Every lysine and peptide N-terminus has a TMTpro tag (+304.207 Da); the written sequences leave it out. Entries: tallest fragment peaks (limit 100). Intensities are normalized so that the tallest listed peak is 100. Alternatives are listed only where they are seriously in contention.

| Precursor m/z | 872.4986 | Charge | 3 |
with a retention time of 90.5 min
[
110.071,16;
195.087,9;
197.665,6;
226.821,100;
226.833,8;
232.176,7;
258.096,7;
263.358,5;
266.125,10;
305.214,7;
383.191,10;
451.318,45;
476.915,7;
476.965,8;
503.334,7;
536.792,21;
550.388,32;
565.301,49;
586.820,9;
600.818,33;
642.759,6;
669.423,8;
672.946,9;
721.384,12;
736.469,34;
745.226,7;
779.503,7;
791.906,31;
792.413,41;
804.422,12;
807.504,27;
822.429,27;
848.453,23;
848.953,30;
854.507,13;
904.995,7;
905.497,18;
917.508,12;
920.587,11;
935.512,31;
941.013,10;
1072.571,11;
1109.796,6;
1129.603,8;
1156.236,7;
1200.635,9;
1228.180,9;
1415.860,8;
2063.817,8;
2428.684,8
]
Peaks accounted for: 451.318: y_1, 550.388: y_2, 736.469: y_3, 807.504: y_4, 920.587: y_5, 1415.860: y_10, 721.384: b_3, 822.429: b_4, 935.512: b_5, 1072.571: b_6, 536.792: b_6++, 1129.603: b_7, 565.301: b_7++, 1200.635: b_8, 600.818: b_8++, 791.906: b_12++, 848.453: b_13++, 904.995: b_14++, 804.422: b_4-H2O, 917.508: b_5-H2O, 195.087: internal-HG, 266.125: internal-HGA, 383.191: internal-PVGE, 110.071: imm. H, 305.214: cleaved tag, 792.413: b_12++ iso1, 848.953: b_13++ iso1
Interpretation: TWETIHGAPVGELLAWVK
Estimated probability: 99%
Alternatives: none found
PTMs: only the fixed ones | Calculated monoisotopic mass: 2614.4768 Da | Share of listed intensity explained: 67% | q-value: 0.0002 | Precursor neutral mass: 2614.474 Da | Order not shown by the fragments: T1-E3, P9-E12

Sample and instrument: enzyme=trypsin. Spectra were acquired on Orbitrap Fusion Lumos.